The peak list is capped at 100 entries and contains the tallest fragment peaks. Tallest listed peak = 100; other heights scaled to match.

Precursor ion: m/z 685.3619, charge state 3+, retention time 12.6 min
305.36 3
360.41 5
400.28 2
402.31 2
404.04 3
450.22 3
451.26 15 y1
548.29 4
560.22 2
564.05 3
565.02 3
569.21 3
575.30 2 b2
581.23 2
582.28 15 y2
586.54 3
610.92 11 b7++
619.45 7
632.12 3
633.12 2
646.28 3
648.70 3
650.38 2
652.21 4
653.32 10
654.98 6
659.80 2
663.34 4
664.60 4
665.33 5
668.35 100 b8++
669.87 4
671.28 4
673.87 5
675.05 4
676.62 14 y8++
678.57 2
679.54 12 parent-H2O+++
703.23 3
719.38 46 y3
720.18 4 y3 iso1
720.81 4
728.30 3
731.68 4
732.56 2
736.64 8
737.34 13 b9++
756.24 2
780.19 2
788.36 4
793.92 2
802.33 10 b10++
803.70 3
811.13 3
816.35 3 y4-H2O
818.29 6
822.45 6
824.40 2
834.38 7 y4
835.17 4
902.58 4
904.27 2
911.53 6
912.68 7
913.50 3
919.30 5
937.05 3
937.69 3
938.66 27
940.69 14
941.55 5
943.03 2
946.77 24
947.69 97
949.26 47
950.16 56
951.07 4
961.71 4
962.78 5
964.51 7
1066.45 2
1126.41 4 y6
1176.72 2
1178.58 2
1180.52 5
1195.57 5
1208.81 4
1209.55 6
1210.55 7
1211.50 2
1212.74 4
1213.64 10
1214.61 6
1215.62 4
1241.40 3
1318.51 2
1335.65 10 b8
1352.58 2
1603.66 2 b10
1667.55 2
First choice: [TMTpro]-NRQPQYEDHMK[TMTpro] [99%]
Modifications: a TMTpro tag on the N-terminus and a TMTpro tag on K11; Molecular formula: C76[13C]14H142N22[15N]4O26S; Monoisotopic mass: 2053.0660 Da; Precursor mass error: -1.1 ppm; Explained intensity: 32%; Bonds covered: 7 of 10; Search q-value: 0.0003

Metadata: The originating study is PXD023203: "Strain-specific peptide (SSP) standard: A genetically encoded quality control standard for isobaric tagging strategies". This sample is of Mus musculus origin. Experimental condition: material: liver; mixed channels: liver from 8 mouse strains (129S1/SvImJ, A/J, C57BL/6J, CAST/EiJ, NOD/ShiLtJ, NZO/HlLtJ, PWK/PhJ, WSB/EiJ). The protease used was trypsin. Fragmentation: CID; instrument: Orbitrap Eclipse. The fragment scans are low resolution (about ±0.5 m/z).